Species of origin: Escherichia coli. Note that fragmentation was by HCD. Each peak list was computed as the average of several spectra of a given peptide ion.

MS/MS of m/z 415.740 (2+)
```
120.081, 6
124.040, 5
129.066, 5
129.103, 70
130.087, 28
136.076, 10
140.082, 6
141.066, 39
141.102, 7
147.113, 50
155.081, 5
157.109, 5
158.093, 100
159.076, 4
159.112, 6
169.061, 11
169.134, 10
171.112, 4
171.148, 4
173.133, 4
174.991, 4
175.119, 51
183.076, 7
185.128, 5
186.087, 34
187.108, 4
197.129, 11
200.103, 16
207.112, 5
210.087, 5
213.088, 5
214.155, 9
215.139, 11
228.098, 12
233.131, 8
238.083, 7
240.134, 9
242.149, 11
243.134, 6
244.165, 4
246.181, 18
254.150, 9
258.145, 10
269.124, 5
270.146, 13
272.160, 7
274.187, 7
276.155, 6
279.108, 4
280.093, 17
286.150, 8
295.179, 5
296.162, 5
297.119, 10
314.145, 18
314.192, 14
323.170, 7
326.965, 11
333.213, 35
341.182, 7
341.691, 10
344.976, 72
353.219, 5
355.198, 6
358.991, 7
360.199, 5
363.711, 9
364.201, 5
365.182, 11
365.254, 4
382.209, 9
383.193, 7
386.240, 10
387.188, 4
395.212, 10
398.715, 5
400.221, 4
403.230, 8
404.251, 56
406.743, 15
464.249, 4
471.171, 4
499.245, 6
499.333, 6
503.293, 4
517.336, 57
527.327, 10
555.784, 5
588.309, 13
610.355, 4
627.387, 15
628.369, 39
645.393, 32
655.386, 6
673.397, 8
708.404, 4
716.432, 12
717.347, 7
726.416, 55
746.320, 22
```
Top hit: NAQIASVK
How sure: almost certain, 99%
Mods: none
Explained intensity: 54%
Bond coverage: 7 of 7
Order taken from the database: none
Peak assignments: 147.113 [y1 +K], 246.181 [y2 +V], 333.213 [y3 +S], 404.251 [y4 +A], 517.336 [y5 +I], 645.393 [y6 +Q], 716.432 [y7 +A], 186.087 [b2 +NA], 314.145 [b3 +Q], 129.103 [y1-H2O], 130.087 [y1-NH3], 386.240 [y4-H2O], 627.387 [y6-H2O], 628.369 [y6-NH3], 314.192 [y6-H2O^2+], 169.061 [b2-NH3], 297.119 [b3-NH3], 158.093 [a2], 286.150 [a3], 141.066 [internal-AS-H2O], 159.076 [internal-AS], 159.112 [internal-SV-CO], 185.128 [internal-IA], 187.108 [internal-SV], 200.103 [internal-AQ], 214.155 [internal-QI-CO], 240.134 [internal-ASV-H2O], 242.149 [internal-QI], 254.150 [internal-IAS-H2O], 258.145 [internal-ASV], 272.160 [internal-IAS], 400.221 [internal-QIAS]